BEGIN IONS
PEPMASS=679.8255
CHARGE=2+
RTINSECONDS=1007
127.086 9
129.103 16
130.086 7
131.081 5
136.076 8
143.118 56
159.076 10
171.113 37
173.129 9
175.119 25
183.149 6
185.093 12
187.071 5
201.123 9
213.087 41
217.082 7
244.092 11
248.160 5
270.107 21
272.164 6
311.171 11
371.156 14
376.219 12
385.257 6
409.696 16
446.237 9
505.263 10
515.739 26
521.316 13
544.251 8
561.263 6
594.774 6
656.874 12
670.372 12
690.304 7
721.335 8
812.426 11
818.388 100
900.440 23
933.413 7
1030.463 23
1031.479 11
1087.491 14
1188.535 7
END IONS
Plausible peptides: {"AVTGPDPSEEAGTK": 0.99}
PTMs: none
Chemical formula: C56H91N15O24
Theoretical neutral mass: 1357.6361 Da
Precursor mass error: +0.2 ppm
Intensity explained: 74%
From protein: Protein-glutamine gamma-glutamyltransferase 2 (Tgm2, P21981)
Protein's organism: Mus musculus
Neutral mass: 1357.636 Da
Fragment matches: 129.103 [y1-H2O] | 130.086 [y1-NH3] | 131.081 [internal TG-CO] | 143.118 [a2] | 159.076 [internal TG] | 171.113 [b2] | 173.129 [internal VT-CO] | 185.093 [internal PS] | 201.123 [internal VT] | 213.087 [internal PD] | 217.082 [internal SE] | 248.160 [y2] | 270.107 [internal GPD] | 272.164 [b3] | 311.171 [b4-H2O] | 371.156 [internal TGPD] | 376.219 [y4] | 409.696 [y8 2+] | 505.263 [y5] | 515.739 [y10 2+] | 544.251 [y11 2+] | 594.774 [y12 2+] | 721.335 [y7] | 818.388 [y8] | 933.413 [y9] | 1030.463 [y10] | 1087.491 [y11] | 1188.535 [y12]

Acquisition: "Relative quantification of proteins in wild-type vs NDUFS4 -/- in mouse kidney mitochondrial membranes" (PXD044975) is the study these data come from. Sample origin: Mus musculus. Conditions of this sample: material: kidney mitochondrial membranes; genotype: Ndufs4 knockout (-/-); health: Leigh syndrome model; time: age 4-5 weeks. Protease: trypsin. The mass spectrometer used was Q Exactive HF, with HCD as the fragmentation method.